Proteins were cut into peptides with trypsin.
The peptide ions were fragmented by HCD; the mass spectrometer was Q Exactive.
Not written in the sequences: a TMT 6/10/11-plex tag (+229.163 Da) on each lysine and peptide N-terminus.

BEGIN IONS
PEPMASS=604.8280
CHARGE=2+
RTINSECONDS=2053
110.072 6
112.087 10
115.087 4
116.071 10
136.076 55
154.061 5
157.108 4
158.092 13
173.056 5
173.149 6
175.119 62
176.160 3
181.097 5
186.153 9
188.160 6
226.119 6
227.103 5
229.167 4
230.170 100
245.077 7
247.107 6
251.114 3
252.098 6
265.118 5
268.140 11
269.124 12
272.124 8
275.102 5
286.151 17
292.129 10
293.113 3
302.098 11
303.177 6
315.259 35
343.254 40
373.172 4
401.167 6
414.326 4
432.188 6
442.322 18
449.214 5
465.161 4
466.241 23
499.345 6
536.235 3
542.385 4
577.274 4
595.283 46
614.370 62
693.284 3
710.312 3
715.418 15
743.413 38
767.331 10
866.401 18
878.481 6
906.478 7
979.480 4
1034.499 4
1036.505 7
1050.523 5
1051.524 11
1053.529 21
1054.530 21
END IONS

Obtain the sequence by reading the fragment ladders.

The precursor at m/z 604.8280 with charge 2+ has a neutral mass of 1207.641 Da.

Starting from water plus a proton (19.018), the y series reads from the C-terminus:
y1 175.119: +156.101 = R
y2 303.177: +128.058 = Q
y3 466.241: +163.064 = Y
y4 595.283: +129.042 = E
y5 710.312: +115.029 = D
y6 767.331: +57.019 = G
y7 866.401: +99.070 = V
What remains between the final y ion and the whole peptide (MH+)? 342.25 = L/I with the terminal +229.16

Reading from the N-terminal end, the b series starts at a proton (1.007):
b1 343.254: +342.247 = L/I with the terminal +229.16
b2 442.322: +99.068 = V
b3 499.345: +57.023 = G
b4 614.370: +115.025 = D
b5 743.413: +129.043 = E
b6 906.478: +163.065 = Y
Mass difference, last b ion to MH+ minus H2O: 284.16 = perhaps Q + R (order unknown)

The peptide IVGDEYQR is the match, with a theoretical mass of 1207.640 Da. These steps cannot tell L from I.

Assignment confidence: high
Annotation: [(112.087, "R-NH3 immonium"), (136.076, "Y immonium"), (157.108, "y1-H2O"), (158.092, "y1-NH3"), (173.056, "GD internal"), (175.119, "y1"), (230.170, "cleaved tag"), (245.077, "DE internal"), (265.118, "EY-CO internal"), (272.124, "VGD internal"), (275.102, "EY-H2O internal"), (286.151, "y2-NH3"), (292.129, "YQ internal"), (293.113, "EY internal"), (302.098, "GDE internal"), (303.177, "y2"), (315.259, "a1"), (343.254, "b1"), (401.167, "VGDE internal"), (414.326, "a2"), (442.322, "b2"), (449.214, "y3-NH3"), (465.161, "GDEY internal"), (466.241, "y3"), (499.345, "b3"), (577.274, "y4-H2O"), (595.283, "y4"), (614.370, "b4"), (693.284, "y5-NH3"), (710.312, "y5"), (715.418, "a5"), (743.413, "b5"), (767.331, "y6"), (866.401, "y7"), (878.481, "a6"), (906.478, "b6")]